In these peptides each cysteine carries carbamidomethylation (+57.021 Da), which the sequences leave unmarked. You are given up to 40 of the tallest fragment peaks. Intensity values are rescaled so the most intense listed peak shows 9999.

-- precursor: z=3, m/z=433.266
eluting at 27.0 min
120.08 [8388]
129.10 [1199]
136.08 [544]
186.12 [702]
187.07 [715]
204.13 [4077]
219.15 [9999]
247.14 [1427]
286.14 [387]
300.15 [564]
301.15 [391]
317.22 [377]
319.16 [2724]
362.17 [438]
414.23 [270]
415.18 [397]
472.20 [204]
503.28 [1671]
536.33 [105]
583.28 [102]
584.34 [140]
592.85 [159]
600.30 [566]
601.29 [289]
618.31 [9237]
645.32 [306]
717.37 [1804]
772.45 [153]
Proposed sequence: LNGLKENVIIGK (prob. 0.90)
Modified residues: none | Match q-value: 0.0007 | Protein: DNA-directed RNA polymerase subunit beta' (rpoC, A0QS66) | Observed mass: 1296.776 Da
Peak identities: 204.13 is y2 +GK | 317.22 is y3 +I | 772.45 is y7 | 592.85 is y11++ | 129.10 is y1-H2O | 186.12 is y2-H2O | 584.34 is y11-NH3++

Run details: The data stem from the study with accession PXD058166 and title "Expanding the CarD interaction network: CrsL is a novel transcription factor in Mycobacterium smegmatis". The analysed material came from Mycolicibacterium smegmatis. Sample details: material: cells; genotype: CarD-FLAG; treatment: anhydrotetracycline induction; dose: 1 ng/mL anhydrotetracycline; time: stationary phase (24 h); medium: Middlebrook 7H9 with 0.2% glycerol and 0.05% Tween 80; extract: anti-FLAG immunoprecipitation eluate. Protease: trypsin. The instrument was Orbitrap Fusion Lumos, and the fragmentation method was HCD.